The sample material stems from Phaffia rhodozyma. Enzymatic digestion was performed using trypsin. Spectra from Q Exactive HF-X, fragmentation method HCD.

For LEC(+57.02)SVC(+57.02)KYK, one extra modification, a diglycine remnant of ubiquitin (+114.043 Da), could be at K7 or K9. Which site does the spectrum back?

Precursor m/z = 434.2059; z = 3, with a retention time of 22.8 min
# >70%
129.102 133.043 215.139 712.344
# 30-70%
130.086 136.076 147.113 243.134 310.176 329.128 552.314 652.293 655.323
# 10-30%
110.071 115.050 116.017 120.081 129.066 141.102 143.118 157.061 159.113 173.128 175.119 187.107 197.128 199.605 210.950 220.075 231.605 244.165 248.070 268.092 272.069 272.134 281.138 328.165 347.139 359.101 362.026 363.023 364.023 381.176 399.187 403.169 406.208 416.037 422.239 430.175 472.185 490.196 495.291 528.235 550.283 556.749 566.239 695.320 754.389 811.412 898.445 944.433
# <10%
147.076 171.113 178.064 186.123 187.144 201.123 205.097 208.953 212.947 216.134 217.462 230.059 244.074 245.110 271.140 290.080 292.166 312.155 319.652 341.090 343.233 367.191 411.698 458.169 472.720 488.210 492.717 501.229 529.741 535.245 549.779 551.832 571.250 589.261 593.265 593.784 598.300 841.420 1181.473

A modification at K7 accounts for y1+ at 147.113 and y2+ at 310.176, whereas one at K9 does not. It is on K7, making the peptide LEC(+57.02)SVC(+57.02)K(+114.04)YK.

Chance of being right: 0.99
Peak labels:
129.102  y1-H2O+
130.086  y1-NH3+
133.043  Imm-C(cam)
136.076  Imm-Y
147.076  y2-NH3++
147.113  y1+
215.139  a2+
243.134  b2+
292.166  y2-H2O+
310.176  y2+
329.128  internal C(+57.02)SV-H2O
347.139  internal C(+57.02)SV
406.208  y5++
472.185  b4-H2O+
490.196  b4+
529.741  y7++
552.314  y3+
566.239  internal C(+57.02)K(+114.04)Y
571.250  b5-H2O+
589.261  b5+
695.320  y4-NH3+
712.344  y4+
811.412  y5+
898.445  y6+